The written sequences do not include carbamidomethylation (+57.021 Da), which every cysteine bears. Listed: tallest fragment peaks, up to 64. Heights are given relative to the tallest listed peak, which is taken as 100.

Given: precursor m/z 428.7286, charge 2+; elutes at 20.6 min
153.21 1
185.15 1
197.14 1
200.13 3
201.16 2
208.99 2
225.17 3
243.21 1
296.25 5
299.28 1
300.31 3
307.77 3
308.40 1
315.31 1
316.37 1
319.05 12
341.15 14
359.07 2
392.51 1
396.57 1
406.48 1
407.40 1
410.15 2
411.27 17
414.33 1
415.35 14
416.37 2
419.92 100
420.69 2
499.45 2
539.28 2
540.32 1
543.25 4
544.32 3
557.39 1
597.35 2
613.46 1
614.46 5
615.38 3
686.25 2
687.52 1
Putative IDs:
1. EIAQDFK[+6.0201] [99%]
Monoisotopic mass: 855.4434 Da | Intensity explained: 60% | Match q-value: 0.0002 | Measured neutral mass: 855.443 Da | Residues whose order the peaks leave open: E1-I2, F6-K7
Marked peaks:
* 300.31 = y2
* 415.35 = y3
* 543.25 = y4
* 614.46 = y5
* 307.77 = y5²⁺
* 225.17 = b2-H2O
* 296.25 = b3-H2O
* 419.92 = prec-H2O²⁺
* 416.37 = y3 isotope

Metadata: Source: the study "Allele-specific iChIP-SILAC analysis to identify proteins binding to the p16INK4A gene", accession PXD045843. The biological source of the sample is Homo sapiens. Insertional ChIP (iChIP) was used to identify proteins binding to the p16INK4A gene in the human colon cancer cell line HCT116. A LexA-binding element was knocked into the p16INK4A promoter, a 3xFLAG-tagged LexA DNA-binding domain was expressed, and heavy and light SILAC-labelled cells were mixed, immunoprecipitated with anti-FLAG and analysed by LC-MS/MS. Recorded for this sample: strain: HCT116; material: cells; treatment: anti-FLAG immunoprecipitation (iChIP of p16INK4A locus). The enzyme used for digestion was trypsin. Data were collected with CID fragmentation on LTQ Orbitrap Velos. MS2 resolution: low (0.5 m/z tolerance).